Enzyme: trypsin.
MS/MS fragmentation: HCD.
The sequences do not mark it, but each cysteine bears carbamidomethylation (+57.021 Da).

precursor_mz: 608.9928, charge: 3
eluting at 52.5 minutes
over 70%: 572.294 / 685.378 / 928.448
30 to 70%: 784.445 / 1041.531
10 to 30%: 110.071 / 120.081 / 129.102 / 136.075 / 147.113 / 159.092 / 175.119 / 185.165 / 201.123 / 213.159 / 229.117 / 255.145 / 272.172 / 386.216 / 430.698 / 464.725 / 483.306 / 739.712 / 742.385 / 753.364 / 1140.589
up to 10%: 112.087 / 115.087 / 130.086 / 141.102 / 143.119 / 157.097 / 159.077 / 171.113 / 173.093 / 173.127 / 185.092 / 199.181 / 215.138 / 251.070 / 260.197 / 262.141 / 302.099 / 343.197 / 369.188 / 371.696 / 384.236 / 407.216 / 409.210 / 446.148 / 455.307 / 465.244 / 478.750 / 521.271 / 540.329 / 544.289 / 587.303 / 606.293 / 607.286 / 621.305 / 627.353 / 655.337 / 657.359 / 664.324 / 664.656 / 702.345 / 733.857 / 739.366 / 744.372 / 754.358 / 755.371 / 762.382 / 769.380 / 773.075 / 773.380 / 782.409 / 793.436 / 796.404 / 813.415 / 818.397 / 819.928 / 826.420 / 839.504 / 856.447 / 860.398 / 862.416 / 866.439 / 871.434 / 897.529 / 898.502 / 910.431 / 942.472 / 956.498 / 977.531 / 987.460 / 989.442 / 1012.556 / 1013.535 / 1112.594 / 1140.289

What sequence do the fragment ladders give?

The precursor ion at m/z 608.9928 carries charge 3+, so its neutral mass is 1823.957 Da.

The y-ion series, read from the C-terminus, with a start of 19.018 (water plus a proton):
y1 175.119: +156.101 = R
y2 272.172: +97.053 = P
y3 386.216: +114.044 = N
y4 572.294: +186.078 = W
y5 685.378: +113.084 = L/I
y6 784.445: +99.067 = V
y7 897.529: +113.084 = L/I
y8 1012.556: +115.027 = D
End of the y ladder to MH+: 812.41 = an open gap

Series: b; read from: N-terminus; start: a proton (1.007):
b(n) 384.236: +383.229 = an open gap
b(n) 483.306: +99.070 = V
b(n) 540.329: +57.023 = G
b(n) 627.353: +87.024 = S
b(n) 742.385: +115.032 = D
b(n) 813.415: +71.030 = A
b(n) 928.448: +115.033 = D
b(n) 1041.531: +113.083 = L/I
b(n) 1140.589: +99.058 = V

These singly charged ions give only part of the sequence: [383.229]VGSDADLVLWNPR. L = Leu or Ile.

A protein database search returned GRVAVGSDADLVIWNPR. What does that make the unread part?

The gap of 383.229 is GRVA, calculated 383.228.
Its calculated mass is 1823.964 Da, and the precursor gives 1823.957.

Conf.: 99%
Annotated peaks:
112.09: immonium R-NH3
129.10: int VG-CO
143.12: int VA-CO
157.10: int VG
159.09: immonium W
171.11: int VA
175.12: y(1)
185.17: int LV-CO
201.12: int DL-CO
213.16: int LV
229.12: int DL
255.15: y(2)-NH3
272.17: y(2)
302.10: int DAD
343.20: y(5)(2+)
369.19: y(3)-NH3
371.70: b(8)(2+)
384.24: b(4)
386.22: y(3)
407.22: b(9)(2+)
455.31: a(5)
464.73: b(10)(2+)
483.31: b(5)
521.27: b(11)(2+)
540.33: b(6)
572.29: y(4)
627.35: b(7)
685.38: y(5)
742.39: b(8)
784.45: y(6)
813.42: b(9)
897.53: y(7)
910.43: b(10)-H2O
928.45: b(10)
1012.56: y(8)
1013.54: a(11)
1041.53: b(11)
1140.59: b(12)